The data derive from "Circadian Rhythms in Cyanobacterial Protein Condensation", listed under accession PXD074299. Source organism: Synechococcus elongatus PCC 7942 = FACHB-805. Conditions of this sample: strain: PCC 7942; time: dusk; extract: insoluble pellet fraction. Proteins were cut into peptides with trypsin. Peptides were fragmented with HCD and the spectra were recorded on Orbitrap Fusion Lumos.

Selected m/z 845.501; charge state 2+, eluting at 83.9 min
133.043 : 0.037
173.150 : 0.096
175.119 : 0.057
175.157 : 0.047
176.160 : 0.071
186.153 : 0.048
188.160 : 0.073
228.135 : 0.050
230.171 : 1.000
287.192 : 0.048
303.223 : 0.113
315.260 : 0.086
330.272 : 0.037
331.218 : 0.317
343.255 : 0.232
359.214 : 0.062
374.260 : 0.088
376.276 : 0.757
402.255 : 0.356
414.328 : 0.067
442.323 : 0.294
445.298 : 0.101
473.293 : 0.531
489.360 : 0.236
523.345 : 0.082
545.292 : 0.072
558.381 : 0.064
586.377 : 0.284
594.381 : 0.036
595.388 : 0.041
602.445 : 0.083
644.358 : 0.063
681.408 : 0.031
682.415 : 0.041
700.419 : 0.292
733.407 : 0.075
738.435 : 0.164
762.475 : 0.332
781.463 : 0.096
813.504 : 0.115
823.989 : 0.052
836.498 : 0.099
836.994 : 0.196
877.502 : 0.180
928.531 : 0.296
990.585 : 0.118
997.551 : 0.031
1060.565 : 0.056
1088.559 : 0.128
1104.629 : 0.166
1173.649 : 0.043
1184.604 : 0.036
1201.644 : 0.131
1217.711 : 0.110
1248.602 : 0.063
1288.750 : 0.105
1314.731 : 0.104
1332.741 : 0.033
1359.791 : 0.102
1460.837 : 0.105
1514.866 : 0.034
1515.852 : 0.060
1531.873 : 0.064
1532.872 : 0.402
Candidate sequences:
#1 (+229.16)-TAALNLDC(+57.02)LIK(+229.16) (0.99)
Chemical formula: C69[13C]8H134N16[15N]2O21S
Bond coverage: 10 of 10
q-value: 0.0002
Observed mass: 1688.987 Da
Order not fixed by the main ion series: none
Ion assignments:
133.043 : 0.037 [Imm-C(cam)]
173.150 : 0.096 [unassigned]
175.119 : 0.057 [unassigned]
175.157 : 0.047 [unassigned]
176.160 : 0.071 [unassigned]
186.153 : 0.048 [unassigned]
188.160 : 0.073 [unassigned]
228.135 : 0.050 [int. LN]
230.171 : 1.000 [whole tag]
287.192 : 0.048 [unassigned]
303.223 : 0.113 [a1]
315.260 : 0.086 [unassigned]
330.272 : 0.037 [unassigned]
331.218 : 0.317 [b1]
343.255 : 0.232 [unassigned]
359.214 : 0.062 [unassigned]
374.260 : 0.088 [a2]
376.276 : 0.757 [y1]
402.255 : 0.356 [b2]
414.328 : 0.067 [unassigned]
442.323 : 0.294 [unassigned]
445.298 : 0.101 [a3]
473.293 : 0.531 [b3]
489.360 : 0.236 [y2]
523.345 : 0.082 [unassigned]
545.292 : 0.072 [unassigned]
558.381 : 0.064 [a4]
586.377 : 0.284 [b4]
594.381 : 0.036 [unassigned]
595.388 : 0.041 [unassigned]
602.445 : 0.083 [y3]
644.358 : 0.063 [unassigned]
681.408 : 0.031 [unassigned]
682.415 : 0.041 [b5-H2O]
700.419 : 0.292 [b5]
733.407 : 0.075 [unassigned]
738.435 : 0.164 [unassigned]
762.475 : 0.332 [y4]
781.463 : 0.096 [unassigned]
813.504 : 0.115 [b6]
823.989 : 0.052 [unassigned]
836.498 : 0.099 [parent-H2O++]
836.994 : 0.196 [parent-NH3++]
877.502 : 0.180 [y5]
928.531 : 0.296 [b7]
990.585 : 0.118 [y6]
997.551 : 0.031 [unassigned]
1060.565 : 0.056 [a8]
1088.559 : 0.128 [b8]
1104.629 : 0.166 [y7]
1173.649 : 0.043 [a9]
1184.604 : 0.036 [unassigned]
1201.644 : 0.131 [b9]
1217.711 : 0.110 [y8]
1248.602 : 0.063 [unassigned]
1288.750 : 0.105 [y9]
1314.731 : 0.104 [b10]
1332.741 : 0.033 [unassigned]
1359.791 : 0.102 [y10]
1460.837 : 0.105 [unassigned]
1514.866 : 0.034 [unassigned]
1515.852 : 0.060 [unassigned]
1531.873 : 0.064 [unassigned]
1532.872 : 0.402 [unassigned]